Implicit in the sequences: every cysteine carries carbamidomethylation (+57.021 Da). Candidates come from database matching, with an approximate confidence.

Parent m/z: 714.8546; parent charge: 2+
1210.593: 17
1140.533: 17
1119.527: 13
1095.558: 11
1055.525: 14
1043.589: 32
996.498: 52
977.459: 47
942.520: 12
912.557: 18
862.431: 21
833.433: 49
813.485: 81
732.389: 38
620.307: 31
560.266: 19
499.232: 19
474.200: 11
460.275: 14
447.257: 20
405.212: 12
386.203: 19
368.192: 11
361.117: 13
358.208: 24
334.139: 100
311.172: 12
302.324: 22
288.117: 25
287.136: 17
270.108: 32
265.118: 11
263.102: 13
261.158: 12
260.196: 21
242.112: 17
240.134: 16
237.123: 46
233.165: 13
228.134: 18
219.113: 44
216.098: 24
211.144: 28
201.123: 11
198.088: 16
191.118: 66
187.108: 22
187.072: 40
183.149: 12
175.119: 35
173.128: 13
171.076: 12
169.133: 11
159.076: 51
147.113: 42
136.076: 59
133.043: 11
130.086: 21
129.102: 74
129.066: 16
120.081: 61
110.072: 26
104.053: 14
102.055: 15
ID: AFDVYTGLDSNVK, high
Modifications: none
Calculated mass: 1427.6933 Da
Mass error: +1.0 ppm
Bonds covered: 7 of 12
Taxon: Giardia duodenalis
Neutral mass: 1427.695 Da
Annotation:
ion	m/z
Imm-F	120.081
y1-H2O	129.102
y1-NH3	130.086
Imm-Y	136.076
y1	147.113
a2	191.118
b2	219.113
b3	334.139
y4	447.257
y7	732.389
y8	833.433
y9	996.498
y10	1095.558
y11	1210.593
Looks chimeric with: TGAGVMVPVVQVGSK [z=2] - b2 159.076, b4 287.136, b5 386.203, y8 813.485, y10 1043.589

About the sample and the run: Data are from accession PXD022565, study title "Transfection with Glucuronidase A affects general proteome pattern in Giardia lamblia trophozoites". Sample organism: Giardia duodenalis assemblage B. The sample: strain: WBC6; material: trophozoites; genotype: wild type (untransfected); medium: modified TYI-S-33. Protease for the digest: trypsin. Measured on Q Exactive HF (HCD).